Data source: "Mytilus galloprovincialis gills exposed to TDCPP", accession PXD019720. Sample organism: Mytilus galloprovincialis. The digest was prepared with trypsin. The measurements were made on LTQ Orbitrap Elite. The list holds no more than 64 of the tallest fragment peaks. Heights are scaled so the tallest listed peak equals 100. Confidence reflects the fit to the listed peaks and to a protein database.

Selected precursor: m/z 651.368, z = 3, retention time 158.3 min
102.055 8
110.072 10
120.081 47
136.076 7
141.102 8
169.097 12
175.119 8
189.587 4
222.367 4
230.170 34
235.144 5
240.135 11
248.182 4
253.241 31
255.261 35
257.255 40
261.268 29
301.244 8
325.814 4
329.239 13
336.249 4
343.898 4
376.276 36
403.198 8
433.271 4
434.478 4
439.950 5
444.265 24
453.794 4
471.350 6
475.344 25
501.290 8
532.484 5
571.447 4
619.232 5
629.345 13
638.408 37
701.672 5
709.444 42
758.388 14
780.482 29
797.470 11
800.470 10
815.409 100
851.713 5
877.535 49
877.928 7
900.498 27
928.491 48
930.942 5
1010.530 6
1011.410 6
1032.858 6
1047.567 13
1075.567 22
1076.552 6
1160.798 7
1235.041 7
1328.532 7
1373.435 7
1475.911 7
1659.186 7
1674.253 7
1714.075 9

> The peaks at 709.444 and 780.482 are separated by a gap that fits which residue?
The gap comes to 71.038. The residue that fits is alanine (A), residue mass 71.037.

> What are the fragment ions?
y1 at 376.28; y2 at 475.34; y3 at 638.41; y4 at 709.44; y5 at 780.48; y6 at 877.54; b1 at 329.24; b2 at 444.27; b3 at 501.29; b4 at 629.35; b5 at 758.39; b6 at 815.41; b7 at 928.49; b8 at 1075.57; a1 at 301.24; a7 at 900.50; a8 at 1047.57; int PA-CO at 141.10; int PA at 169.10; int PAA at 240.14; int PAAY at 403.20; E immonium at 102.06; F immonium at 120.08; Y immonium at 136.08; whole tag at 230.17

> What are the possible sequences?
1. [TMT6plex]-VN[Deamidated]GQEGIFPAAYVK[TMT6plex]	0.99

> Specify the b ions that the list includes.
b1, b2, b3, b4, b5, b6, b7 and b8.

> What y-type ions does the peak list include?
y1, y2, y3, y4, y5 and y6.

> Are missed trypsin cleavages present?
Zero missed sites.